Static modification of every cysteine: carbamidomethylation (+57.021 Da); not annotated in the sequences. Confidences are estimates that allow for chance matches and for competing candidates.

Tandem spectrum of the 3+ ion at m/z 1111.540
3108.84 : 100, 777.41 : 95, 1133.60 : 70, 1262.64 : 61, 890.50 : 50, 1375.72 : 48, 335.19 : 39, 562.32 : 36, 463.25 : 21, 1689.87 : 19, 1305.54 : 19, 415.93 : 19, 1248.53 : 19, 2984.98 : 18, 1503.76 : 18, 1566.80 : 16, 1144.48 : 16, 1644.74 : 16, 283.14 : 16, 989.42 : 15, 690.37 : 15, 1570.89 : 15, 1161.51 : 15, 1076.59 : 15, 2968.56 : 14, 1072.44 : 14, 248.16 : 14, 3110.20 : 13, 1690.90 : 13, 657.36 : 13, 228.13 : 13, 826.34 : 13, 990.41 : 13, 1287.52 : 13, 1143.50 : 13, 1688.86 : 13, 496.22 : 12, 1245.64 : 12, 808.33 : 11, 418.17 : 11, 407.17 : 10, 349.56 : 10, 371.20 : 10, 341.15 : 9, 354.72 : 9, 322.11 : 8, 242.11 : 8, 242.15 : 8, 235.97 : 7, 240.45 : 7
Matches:
1. EASHAGSWYTASGPQLNAQLEGWLSQVQSTK at M+1, high, 90%
Modified residues: none | Chemical formula: C146H219N41O49 | Theoretical neutral mass: 3330.5905 Da | Intensity explained: 67% | Cleavages seen: 19 of 30 | Source protein: Protein MEMO1 (MEMO1, Q9Y316) | Position in protein: 9-39 | Taxon: Homo sapiens | Precursor neutral mass: 3331.598 Da (M+1 peak)
Peak labels: 248.16 y2, 335.19 y3, 463.25 y4, 562.32 y5, 690.37 y6, 777.41 y7, 890.50 y8, 1076.59 y9, 1133.60 y10, 1262.64 y11, 1375.72 y12, 1503.76 y13, 1688.86 y15, 496.22 b5, 826.34 b8, 989.42 b9, 1161.51 b11, 1248.53 b12, 1305.54 b13, 407.17 b4-18, 808.33 b8-18, 1072.44 b10-18, 1143.50 b11-18, 1287.52 b13-18, 228.13 LN internal, 242.11 SGP internal, 242.15 QL internal, 283.14 GPQ internal, 1689.87 y15 iso1

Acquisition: Taxonomy: Homo sapiens. Sample details: method: SILAC spike-in standard, Q Exactive LC-MS/MS. Digestion was done with trypsin. Fragment ions were generated by HCD.